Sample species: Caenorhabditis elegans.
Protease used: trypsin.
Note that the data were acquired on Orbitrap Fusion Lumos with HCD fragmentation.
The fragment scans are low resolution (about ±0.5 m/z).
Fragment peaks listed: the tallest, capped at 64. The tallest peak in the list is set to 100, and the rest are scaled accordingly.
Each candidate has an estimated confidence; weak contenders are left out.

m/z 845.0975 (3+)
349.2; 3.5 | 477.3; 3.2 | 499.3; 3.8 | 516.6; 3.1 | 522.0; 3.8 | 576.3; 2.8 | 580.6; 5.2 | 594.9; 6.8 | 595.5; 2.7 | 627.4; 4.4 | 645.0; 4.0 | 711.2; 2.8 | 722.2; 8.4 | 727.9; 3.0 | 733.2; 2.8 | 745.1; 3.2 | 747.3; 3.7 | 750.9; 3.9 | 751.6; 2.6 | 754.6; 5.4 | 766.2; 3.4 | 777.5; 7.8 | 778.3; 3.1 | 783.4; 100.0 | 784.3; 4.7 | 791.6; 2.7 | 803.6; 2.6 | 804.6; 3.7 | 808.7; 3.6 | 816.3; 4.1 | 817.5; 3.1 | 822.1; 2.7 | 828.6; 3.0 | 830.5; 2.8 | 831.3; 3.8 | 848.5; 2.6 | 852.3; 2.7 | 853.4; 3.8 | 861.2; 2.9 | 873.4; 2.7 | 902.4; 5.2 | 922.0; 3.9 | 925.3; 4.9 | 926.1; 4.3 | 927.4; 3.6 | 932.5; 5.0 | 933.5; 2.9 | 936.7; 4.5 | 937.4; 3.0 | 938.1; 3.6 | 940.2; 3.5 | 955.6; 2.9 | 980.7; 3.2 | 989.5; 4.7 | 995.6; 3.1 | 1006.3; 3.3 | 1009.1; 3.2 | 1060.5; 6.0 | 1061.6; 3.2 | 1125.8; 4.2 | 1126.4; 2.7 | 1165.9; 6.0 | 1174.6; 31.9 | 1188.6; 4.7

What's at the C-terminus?
K = lysine.

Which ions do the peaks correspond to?
349.2: y3, 477.3: y4, 576.3: y5, 783.4: y20³⁺, 932.5: y8, 933.5: y8 iso1, 1060.5: y9, 1061.6: y9 iso1, 1174.6: y20²⁺

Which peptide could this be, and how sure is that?
- SVPSWQKMTAEEVQDQIVKMAK, 99%

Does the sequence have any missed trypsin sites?
Missed sites: 2, after K7 and K19.

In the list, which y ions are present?
y3, y4, y5, y8, y9 and y20.